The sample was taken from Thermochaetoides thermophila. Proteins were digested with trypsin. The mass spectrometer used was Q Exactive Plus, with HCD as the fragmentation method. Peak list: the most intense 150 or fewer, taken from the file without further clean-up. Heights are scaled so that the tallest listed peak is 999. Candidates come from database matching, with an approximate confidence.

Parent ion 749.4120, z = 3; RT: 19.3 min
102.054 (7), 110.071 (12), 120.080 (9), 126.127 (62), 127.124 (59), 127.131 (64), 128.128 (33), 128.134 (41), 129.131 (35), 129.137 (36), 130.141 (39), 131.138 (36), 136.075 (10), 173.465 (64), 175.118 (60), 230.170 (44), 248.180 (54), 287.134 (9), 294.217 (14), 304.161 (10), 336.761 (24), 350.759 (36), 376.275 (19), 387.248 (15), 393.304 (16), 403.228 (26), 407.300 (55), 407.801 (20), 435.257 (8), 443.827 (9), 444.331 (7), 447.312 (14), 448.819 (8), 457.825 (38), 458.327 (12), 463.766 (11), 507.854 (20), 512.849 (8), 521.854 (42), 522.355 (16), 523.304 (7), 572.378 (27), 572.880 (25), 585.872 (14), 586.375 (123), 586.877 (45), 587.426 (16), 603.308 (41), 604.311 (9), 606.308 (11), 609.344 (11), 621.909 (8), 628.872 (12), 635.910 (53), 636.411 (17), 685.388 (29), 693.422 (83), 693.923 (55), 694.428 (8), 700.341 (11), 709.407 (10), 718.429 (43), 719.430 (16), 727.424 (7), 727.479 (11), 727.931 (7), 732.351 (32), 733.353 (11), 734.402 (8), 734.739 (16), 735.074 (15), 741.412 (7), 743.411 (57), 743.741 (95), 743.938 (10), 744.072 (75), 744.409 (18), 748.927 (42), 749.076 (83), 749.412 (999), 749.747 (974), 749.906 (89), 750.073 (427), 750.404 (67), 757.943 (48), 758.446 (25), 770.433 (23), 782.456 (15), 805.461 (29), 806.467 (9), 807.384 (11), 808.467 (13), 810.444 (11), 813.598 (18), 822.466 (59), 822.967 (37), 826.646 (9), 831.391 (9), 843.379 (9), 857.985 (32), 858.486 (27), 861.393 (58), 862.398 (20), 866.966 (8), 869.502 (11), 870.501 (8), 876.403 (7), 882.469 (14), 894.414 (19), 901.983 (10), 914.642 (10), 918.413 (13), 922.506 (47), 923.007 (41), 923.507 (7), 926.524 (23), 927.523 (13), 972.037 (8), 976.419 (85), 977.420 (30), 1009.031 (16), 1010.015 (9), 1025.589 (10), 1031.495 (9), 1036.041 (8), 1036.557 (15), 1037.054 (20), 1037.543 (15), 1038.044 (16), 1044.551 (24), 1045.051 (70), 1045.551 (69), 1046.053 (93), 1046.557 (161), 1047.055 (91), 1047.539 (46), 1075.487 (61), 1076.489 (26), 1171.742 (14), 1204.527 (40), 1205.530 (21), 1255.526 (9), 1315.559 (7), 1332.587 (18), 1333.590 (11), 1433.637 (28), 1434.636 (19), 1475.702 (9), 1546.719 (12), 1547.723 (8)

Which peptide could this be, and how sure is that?
[+229.1629]-K[+229.1629]ILTQEVDEEAEVER, 99%

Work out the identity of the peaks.
* 102.054 = imm E
* 126.127 = reporter ion
* 127.124 = reporter ion
* 127.131 = reporter ion
* 128.128 = reporter ion
* 128.134 = reporter ion
* 129.131 = reporter ion
* 129.137 = reporter ion
* 130.141 = reporter ion
* 131.138 = reporter ion
* 175.118 = y1
* 230.170 = whole tag
* 287.134 = y2-NH3
* 294.217 = b1++
* 304.161 = y2
* 350.759 = b2++
* 403.228 = y3
* 407.300 = b3++
* 407.801 = b3++ isotope
* 448.819 = b4-H2O++
* 457.825 = b4++
* 458.327 = b4++ isotope
* 512.849 = b5-H2O++
* 521.854 = b5++
* 522.355 = b5++ isotope
* 586.375 = b6++
* 586.877 = b6++ isotope
* 587.426 = b1
* 603.308 = y5
* 604.311 = y5 isotope
* 635.910 = b7++
* 636.411 = b7++ isotope
* 693.422 = b8++
* 693.923 = b8++ isotope
* 694.428 = b8++ 2nd isotope
* 732.351 = y6
* 733.353 = y6 isotope
* 743.411 = parent-H2O+++
* 743.741 = parent-NH3+++
* 744.072 = parent-NH3+++ isotope
* 744.409 = parent-NH3+++ 2nd isotope
* 749.412 = parent+++
* 749.747 = parent+++ isotope
* 757.943 = b9++
* 758.446 = b9++ isotope
* 813.598 = b3
* 822.466 = b10++
* 822.967 = b10++ isotope
* 843.379 = y7-H2O
* 857.985 = b11++
* 858.486 = b11++ isotope
* 861.393 = y7
* 862.398 = y7 isotope
* 914.642 = b4
* 922.506 = b12++
* 923.007 = b12++ isotope
* 923.507 = b12++ 2nd isotope
* 972.037 = b13++
* 976.419 = y8
* 977.420 = y8 isotope
* 1036.557 = b14++
* 1037.054 = b14++ isotope
* 1075.487 = y9
* 1076.489 = y9 isotope
* 1171.742 = b6
* 1204.527 = y10
* 1205.530 = y10 isotope
* 1315.559 = y11-NH3
* 1332.587 = y11
* 1333.590 = y11 isotope
* 1433.637 = y12
* 1434.636 = y12 isotope
* 1546.719 = y13
* 1547.723 = y13 isotope

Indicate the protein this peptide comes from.
ethanolamine kinase (CTHT_0009900, G0S0G1, Chaetomium thermophilum), residues 350 to 364.

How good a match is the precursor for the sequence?
The calculated m/z is 749.4142, so the error is -2.9 ppm.

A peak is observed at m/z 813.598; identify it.
The signal at m/z 813.598 is annotated b3: the first 3 residues (KIL), charge 1+.